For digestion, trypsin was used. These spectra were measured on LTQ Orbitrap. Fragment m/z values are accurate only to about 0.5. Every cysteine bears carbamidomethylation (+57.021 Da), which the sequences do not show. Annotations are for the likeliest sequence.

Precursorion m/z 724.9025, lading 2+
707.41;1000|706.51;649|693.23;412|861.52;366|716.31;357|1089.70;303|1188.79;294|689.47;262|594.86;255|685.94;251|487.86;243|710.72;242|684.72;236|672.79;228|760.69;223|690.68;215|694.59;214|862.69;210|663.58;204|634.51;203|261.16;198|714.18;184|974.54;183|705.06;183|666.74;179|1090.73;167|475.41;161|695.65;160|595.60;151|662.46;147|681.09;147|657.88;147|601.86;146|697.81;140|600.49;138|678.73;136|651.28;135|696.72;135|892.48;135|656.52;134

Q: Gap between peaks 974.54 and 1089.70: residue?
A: The step is 115.16; aspartate (D) has residue mass 115.03 and matches it.

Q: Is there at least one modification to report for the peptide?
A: Nope.

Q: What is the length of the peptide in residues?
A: Residue count: 12.

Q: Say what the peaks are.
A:
mz,ion
861.52,y7
974.54,y8
487.86,y8 2+
1089.70,y9
1188.79,y10
594.86,y10 2+
261.16,b2
475.41,b4
689.47,b6
716.31,parent-H2O 2+
862.69,y7 isotope
1090.73,y9 isotope

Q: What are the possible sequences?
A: FIVDLTVQEKEK
Confidence: very high, 99%

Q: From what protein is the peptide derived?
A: Eukaryotic translation elongation factor 1 epsilon-1 (Eef1e1, Q9D1M4), residues 127 to 138.

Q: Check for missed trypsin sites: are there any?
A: It contains 1, located after K10.

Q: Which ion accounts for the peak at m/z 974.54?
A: m/z 974.54 is identified as y8, representing the last 8 residues (LTVQEKEK), charge 1+.